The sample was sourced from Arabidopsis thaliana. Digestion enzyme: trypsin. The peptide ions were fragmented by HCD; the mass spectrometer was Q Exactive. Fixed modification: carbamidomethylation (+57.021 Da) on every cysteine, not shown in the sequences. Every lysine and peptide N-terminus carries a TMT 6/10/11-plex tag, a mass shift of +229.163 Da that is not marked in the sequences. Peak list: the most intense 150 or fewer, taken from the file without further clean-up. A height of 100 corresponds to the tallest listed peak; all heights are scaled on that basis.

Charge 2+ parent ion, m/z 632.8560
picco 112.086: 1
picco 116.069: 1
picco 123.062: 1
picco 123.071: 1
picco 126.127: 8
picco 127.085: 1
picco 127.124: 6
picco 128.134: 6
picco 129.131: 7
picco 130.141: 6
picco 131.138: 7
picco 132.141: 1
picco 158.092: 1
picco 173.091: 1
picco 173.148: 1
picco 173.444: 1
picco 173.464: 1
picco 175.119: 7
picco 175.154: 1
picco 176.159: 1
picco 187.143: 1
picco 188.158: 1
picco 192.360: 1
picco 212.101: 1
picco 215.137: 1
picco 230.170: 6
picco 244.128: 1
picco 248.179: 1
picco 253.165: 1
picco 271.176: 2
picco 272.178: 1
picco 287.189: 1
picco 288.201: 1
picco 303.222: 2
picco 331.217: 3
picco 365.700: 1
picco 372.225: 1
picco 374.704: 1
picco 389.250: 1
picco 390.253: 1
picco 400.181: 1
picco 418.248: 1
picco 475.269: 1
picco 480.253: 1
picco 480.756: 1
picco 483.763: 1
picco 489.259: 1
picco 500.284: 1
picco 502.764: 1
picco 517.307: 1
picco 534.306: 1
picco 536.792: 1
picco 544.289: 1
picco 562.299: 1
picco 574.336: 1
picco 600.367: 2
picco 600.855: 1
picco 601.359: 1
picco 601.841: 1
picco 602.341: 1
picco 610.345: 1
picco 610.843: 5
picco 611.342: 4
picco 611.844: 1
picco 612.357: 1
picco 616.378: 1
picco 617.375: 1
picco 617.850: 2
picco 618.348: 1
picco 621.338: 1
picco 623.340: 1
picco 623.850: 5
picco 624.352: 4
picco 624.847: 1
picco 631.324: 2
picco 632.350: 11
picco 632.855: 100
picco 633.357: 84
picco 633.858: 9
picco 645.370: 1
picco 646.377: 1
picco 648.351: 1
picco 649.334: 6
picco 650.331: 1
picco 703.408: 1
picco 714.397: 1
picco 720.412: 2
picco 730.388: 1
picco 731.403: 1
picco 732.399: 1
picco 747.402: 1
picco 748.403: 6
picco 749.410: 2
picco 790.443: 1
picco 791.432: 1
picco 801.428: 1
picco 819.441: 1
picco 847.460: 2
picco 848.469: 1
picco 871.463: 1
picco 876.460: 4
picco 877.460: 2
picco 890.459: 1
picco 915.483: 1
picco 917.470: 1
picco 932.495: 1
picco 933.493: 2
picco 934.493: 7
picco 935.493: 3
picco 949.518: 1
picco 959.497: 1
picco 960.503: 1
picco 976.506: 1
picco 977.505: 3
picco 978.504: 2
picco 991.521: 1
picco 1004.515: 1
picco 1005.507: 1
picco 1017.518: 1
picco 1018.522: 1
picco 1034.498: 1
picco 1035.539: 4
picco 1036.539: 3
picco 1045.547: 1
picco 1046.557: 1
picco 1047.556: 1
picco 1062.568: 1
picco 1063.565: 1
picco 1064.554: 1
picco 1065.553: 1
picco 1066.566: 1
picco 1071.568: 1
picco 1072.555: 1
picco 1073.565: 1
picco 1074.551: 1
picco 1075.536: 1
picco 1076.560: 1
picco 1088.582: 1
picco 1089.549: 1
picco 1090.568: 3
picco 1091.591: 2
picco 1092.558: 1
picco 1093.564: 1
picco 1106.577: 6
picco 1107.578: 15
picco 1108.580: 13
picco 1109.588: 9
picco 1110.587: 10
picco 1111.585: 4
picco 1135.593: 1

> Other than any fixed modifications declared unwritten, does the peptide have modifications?
No reportable modification.

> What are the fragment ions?
175.119 = y(1) +R, 288.201 = y(2) +L, 389.250 = y(3) +T, 517.307 = y(4) +Q, 616.378 = y(5) +V, 703.408 = y(6) +S, 790.443 = y(7) +S, 847.460 = y(8) +G, 934.493 = y(9) +S, 331.217 = b(1) +T, 418.248 = b(2) +S, 475.269 = b(3) +G, 562.299 = b(4) +S, 649.334 = b(5) +S, 748.403 = b(6) +V, 876.460 = b(7) +Q, 977.505 = b(8) +T, 158.092 = y(1)-NH3, 271.176 = y(2)-NH3, 372.225 = y(3)-NH3, 500.284 = y(4)-NH3, 917.470 = y(9)-NH3, 544.289 = b(4)-H2O, 730.388 = b(6)-H2O, 959.497 = b(8)-H2O, 303.222 = a(1), 534.306 = a(4), 621.338 = a(5), 848.469 = a(7), 949.518 = a(8), 623.850 = prec-H2O²⁺, 632.855 = prec²⁺, 112.086 = imm R-NH3, 230.170 = whole tag, 126.127 = reporter, 127.124 = reporter, 128.134 = reporter, 129.131 = reporter, 130.141 = reporter, 131.138 = reporter, 132.141 = reporter isotope, 272.178 = y(2)-NH3 isotope, 624.352 = prec-H2O²⁺ isotope, 633.357 = prec²⁺ isotope, 633.858 = prec²⁺ 2nd isotope, 650.331 = b(5) isotope, 749.410 = b(6) isotope, 877.460 = b(7) isotope, 935.493 = y(9) isotope, 960.503 = b(8)-H2O isotope, 978.504 = b(8) isotope

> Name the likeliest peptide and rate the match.
1) TSGSSVQTLR, 0.99

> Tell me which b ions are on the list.
b1, b2, b3, b4, b5, b6, b7 and b8.

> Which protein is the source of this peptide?
WRKY transcription factor 1 (WRKY1, Q9SI37), residues 217 to 226 (not unique: other genes encoding it, 3).

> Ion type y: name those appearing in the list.
y1, y2, y3, y4, y5, y6, y7, y8 and y9.